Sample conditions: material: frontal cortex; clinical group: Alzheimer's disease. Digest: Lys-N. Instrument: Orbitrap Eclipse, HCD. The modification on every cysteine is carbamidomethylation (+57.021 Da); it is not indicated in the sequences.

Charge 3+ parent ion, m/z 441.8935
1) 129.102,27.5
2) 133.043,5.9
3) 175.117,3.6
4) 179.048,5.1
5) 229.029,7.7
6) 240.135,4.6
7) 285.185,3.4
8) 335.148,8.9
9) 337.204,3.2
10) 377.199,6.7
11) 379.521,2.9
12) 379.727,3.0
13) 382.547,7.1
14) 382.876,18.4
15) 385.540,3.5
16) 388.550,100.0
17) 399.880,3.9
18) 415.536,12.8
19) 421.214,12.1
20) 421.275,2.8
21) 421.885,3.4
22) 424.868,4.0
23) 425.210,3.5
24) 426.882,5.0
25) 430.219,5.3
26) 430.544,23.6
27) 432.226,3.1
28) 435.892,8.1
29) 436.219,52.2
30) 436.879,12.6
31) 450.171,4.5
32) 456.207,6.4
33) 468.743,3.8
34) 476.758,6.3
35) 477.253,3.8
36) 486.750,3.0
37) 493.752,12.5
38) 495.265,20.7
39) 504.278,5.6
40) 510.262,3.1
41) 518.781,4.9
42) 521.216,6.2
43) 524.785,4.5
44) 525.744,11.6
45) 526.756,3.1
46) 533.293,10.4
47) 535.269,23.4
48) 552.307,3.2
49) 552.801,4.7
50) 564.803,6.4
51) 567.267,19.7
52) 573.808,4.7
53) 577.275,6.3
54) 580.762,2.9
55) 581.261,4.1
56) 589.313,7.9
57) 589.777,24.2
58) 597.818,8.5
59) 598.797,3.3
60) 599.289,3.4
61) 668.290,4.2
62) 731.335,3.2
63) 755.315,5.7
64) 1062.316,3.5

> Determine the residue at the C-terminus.
C, cysteine.

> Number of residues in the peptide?
Its length is 10 residues.

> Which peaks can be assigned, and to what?
179.048 -> y(1)+ +C, 335.148 -> y(2)+ +R, 450.171 -> y(3)+ +D, 521.216 -> y(4)+ +A, 668.290 -> y(5)+ +F, 755.315 -> y(6)+ +S, 456.207 -> y(7)++ +R, 285.185 -> b(4)++, 495.265 -> b(8)++, 525.744 -> y(8)-NH3++, 589.777 -> y(9)-NH3++, 240.135 -> b(2)-NH3+, 486.750 -> b(8)-NH3++, 564.803 -> b(9)-NH3++, 435.892 -> parent-H2O+++, 436.219 -> parent-NH3+++, 133.043 -> C(cam) immonium

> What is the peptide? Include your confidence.
1. KQRRSFADRC | secure, 99%